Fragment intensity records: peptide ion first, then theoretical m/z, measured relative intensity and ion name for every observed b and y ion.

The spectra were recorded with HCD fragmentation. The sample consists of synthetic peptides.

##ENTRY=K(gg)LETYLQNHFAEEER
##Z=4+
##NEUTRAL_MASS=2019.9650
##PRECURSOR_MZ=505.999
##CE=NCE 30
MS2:
175.119=12 y1
243.140=5 b3²⁺
304.162=17 y2
356.229=16 b2
424.870=4 y10³⁺
433.204=11 y3
459.209=16 y7²⁺
485.272=25 b3
487.249=7 b11³⁺
516.231=28 y8²⁺
562.247=16 y4
580.260=35 y9²⁺
586.320=42 b4
633.284=34 y5
636.802=100 y10²⁺
718.334=35 y11²⁺
749.383=40 b5
768.857=39 y12²⁺
780.352=37 y6
833.379=6 y13²⁺
917.411=19 y7
1031.454=13 y8
1159.513=4 y9
END

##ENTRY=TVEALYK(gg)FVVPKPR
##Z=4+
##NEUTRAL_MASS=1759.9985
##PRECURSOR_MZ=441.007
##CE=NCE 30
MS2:
175.119=3 y1
201.123=26 b2
249.163=23 y4²⁺
272.172=12 y2
298.698=6 y5²⁺
330.166=6 b3
348.232=1 y6²⁺
400.267=4 y3
401.203=8 b4
416.580=5 y9³⁺
421.766=8 y7²⁺
454.275=5 y10³⁺
460.248=2 b7²⁺
477.954=1 y11³⁺
497.319=100 y4
542.835=20 y8²⁺
596.388=23 y5
624.367=21 y9²⁺
680.909=7 y10²⁺
695.456=15 y6
716.427=5 y11²⁺
780.948=3 y12²⁺
842.525=20 y7
1084.663=1 y8
END

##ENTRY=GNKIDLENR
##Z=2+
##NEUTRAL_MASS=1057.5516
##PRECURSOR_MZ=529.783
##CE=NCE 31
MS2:
172.072=6 b2
175.119=12 y1
289.162=18 y2
300.167=13 b3
413.251=25 b4
418.204=8 y3
444.251=43 y7²⁺
501.272=9 y8²⁺
528.278=5 b5
531.289=31 y4
646.315=100 y5
759.400=78 y6
770.404=2 b7
887.495=11 y7
END

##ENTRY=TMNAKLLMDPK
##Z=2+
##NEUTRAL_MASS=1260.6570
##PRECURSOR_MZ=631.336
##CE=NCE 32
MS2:
147.113=10 y1
233.095=7 b2
244.166=100 y2
347.138=7 b3
359.193=2 y3
418.175=7 b4
490.233=2 y4
515.292=3 y9²⁺
546.270=4 b5
558.283=3 b10²⁺
580.812=2 y10²⁺
603.317=4 y5
659.354=10 b6
716.401=7 y6
772.439=6 b7
844.496=5 y7
903.479=3 b8
915.533=4 y8
1018.506=19 b9
1029.576=7 y9
1115.559=2 b10
END

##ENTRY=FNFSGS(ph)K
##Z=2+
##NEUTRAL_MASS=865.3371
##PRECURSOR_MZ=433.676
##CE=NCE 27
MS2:
147.113=100 y1
262.119=81 b2
605.233=35 y5
719.276=22 y6
END